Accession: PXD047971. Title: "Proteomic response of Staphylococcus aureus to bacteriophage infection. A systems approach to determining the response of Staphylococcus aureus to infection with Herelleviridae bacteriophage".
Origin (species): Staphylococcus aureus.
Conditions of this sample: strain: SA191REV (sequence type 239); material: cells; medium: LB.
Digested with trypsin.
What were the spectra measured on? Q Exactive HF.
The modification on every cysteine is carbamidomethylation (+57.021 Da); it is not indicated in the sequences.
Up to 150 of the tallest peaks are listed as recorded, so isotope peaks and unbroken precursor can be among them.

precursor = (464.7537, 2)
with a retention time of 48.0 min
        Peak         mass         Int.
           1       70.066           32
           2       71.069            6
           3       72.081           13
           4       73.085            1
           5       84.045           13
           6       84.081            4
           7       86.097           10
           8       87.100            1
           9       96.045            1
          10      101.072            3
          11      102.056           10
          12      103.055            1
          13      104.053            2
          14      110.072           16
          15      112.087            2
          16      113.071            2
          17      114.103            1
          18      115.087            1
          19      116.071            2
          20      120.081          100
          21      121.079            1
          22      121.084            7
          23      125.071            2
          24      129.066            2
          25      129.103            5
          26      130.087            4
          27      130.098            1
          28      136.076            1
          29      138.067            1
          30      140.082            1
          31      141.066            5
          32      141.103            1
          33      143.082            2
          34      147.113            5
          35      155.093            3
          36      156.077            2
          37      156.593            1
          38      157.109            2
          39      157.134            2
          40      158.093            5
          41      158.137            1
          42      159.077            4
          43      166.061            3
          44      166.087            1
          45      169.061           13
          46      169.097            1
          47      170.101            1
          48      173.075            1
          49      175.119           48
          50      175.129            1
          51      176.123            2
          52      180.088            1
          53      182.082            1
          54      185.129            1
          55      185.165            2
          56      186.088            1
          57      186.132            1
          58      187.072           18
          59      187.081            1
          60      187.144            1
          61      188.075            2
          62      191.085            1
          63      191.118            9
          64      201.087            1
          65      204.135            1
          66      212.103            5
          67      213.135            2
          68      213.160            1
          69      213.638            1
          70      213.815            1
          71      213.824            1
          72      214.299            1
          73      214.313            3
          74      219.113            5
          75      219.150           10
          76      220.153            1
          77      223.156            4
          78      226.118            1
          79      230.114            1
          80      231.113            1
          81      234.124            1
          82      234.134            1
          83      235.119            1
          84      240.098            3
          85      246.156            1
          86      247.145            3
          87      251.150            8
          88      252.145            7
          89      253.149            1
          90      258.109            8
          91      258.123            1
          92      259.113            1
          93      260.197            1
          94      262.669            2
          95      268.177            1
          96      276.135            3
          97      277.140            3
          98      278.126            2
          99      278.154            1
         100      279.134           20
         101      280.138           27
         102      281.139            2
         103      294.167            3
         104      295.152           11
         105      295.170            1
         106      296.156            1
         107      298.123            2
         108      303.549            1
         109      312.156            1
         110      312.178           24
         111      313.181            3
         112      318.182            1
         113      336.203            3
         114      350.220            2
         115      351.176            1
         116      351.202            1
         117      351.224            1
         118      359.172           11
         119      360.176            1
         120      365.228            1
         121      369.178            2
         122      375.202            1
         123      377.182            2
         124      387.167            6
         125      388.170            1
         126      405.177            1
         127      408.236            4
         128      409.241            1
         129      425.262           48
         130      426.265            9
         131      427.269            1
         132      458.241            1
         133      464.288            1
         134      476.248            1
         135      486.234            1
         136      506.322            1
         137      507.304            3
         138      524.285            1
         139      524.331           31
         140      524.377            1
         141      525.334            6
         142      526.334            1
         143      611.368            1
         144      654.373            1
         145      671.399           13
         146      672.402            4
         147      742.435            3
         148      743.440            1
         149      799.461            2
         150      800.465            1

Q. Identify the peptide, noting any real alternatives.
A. EGAFVIHR (firm)

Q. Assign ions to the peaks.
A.
- 175.119: y(1)
- 312.178: y(2)
- 425.262: y(3)
- 524.331: y(4)
- 262.669: y(4)²⁺
- 671.399: y(5)
- 336.203: y(5)²⁺
- 742.435: y(6)
- 799.461: y(7)
- 187.072: b(2)
- 258.109: b(3)
- 405.177: b(4)
- 157.109: y(1)-H2O
- 158.093: y(1)-NH3
- 294.167: y(2)-H2O
- 295.152: y(2)-NH3
- 408.236: y(3)-NH3
- 506.322: y(4)-H2O
- 507.304: y(4)-NH3
- 654.373: y(5)-NH3
- 169.061: b(2)-H2O
- 240.098: b(3)-H2O
- 387.167: b(4)-H2O
- 486.234: b(5)-H2O
- 102.056: a(1)
- 159.077: a(2)
- 230.114: a(3)
- 377.182: a(4)
- 101.072: internal GA-CO
- 129.066: internal GA
- 185.165: internal VI-CO
- 191.118: internal AF-CO
- 213.160: internal VI
- 219.113: internal AF
- 219.150: internal FV-CO
- 223.156: internal IH-CO
- 247.145: internal FV
- 251.150: internal IH
- 276.135: internal GAF
- 318.182: internal AFV
- 350.220: internal VIH
- 375.202: internal GAFV
- 72.081: immonium V
- 84.045: immonium E-H2O
- 86.097: immonium L/I
- 110.072: immonium H
- 112.087: immonium R-NH3
- 120.081: immonium F
- 73.085: immonium V isotope
- 87.100: immonium L/I isotope
- 121.084: immonium F isotope
- 176.123: y(1) isotope
- 188.075: b(2) isotope
- 220.153: internal FV-CO isotope
- 259.113: b(3) isotope
- 295.170: y(2)-H2O isotope
- 296.156: y(2)-NH3 isotope
- 313.181: y(2) isotope
- 351.224: internal VIH isotope
- 388.170: b(4)-H2O isotope
- 409.241: y(3)-NH3 isotope
- 426.265: y(3) isotope
- 427.269: y(3) 2nd isotope
- 525.334: y(4) isotope
- 526.334: y(4) 2nd isotope
- 672.402: y(5) isotope
- 743.440: y(6) isotope
- 800.465: y(7) isotope

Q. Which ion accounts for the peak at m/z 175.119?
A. It is y(1) at m/z 175.119: the last residue (R), charge 1+.

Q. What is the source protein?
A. GNAT family N-acetyltransferase (LB359_01430, A0AAW4Y4E1), residues 84 to 91 (not unique: other genes encoding it, 8).

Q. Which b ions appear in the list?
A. b2, b3 and b4.

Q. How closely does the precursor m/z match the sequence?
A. Expected m/z 464.7536; deviation +0.2 ppm.